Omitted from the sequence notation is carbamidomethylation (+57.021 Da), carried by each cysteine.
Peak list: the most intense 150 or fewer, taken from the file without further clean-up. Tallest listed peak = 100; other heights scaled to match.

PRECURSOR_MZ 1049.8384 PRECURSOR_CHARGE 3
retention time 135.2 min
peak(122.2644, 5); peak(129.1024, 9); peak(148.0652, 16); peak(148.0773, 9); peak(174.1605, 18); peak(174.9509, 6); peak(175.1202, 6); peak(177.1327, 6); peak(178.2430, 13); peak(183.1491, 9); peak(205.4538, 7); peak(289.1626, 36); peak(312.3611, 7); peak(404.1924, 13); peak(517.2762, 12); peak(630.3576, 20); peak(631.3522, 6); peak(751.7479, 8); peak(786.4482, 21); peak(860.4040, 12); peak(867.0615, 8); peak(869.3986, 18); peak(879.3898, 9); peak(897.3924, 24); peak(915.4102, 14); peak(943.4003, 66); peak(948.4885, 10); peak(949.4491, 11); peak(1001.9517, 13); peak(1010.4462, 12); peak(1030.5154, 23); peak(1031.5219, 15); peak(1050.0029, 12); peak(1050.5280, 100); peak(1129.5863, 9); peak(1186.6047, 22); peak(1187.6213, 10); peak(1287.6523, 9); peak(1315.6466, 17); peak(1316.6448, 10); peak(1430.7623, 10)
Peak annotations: {"175.1202": "y1", "289.1626": "y2", "404.1924": "y3", "517.2762": "y4", "630.3576": "y5", "786.4482": "y7", "860.4040": "b16++", "1030.5154": "y9", "1031.5219": "y9 M+1", "1129.5863": "y10", "1186.6047": "y11", "1287.6523": "b12", "1315.6466": "y12", "1316.6448": "y12 M+1"}
Best hit: GTAFVHFSTPIEASNCIEGVEDGVIIDNR
Assignment confidence: 90%
PTMs: only the fixed ones
Elemental formula: C136H211N37O47S
Theoretical neutral mass: 3146.4979 Da
Precursor error: -1.4 ppm
Explained intensity: 34%
Species: Caenorhabditis elegans
Order not fixed by the main ion series: G1-E12, A13-C16, E21-D22, G23-V24

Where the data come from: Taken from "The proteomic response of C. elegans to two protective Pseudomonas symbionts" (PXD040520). organism=Caenorhabditis elegans. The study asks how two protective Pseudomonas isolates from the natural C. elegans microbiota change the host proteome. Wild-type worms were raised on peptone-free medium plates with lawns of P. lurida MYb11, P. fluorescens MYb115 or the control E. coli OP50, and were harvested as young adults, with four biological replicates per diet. Sample details: material: whole body; genotype: wild type; treatment: Escherichia coli OP50 (control); time: 12 h post L4 (young adult); medium: peptone-free medium plates. Peptides were produced with trypsin as the protease. Data were collected with HCD fragmentation on Orbitrap Fusion Lumos.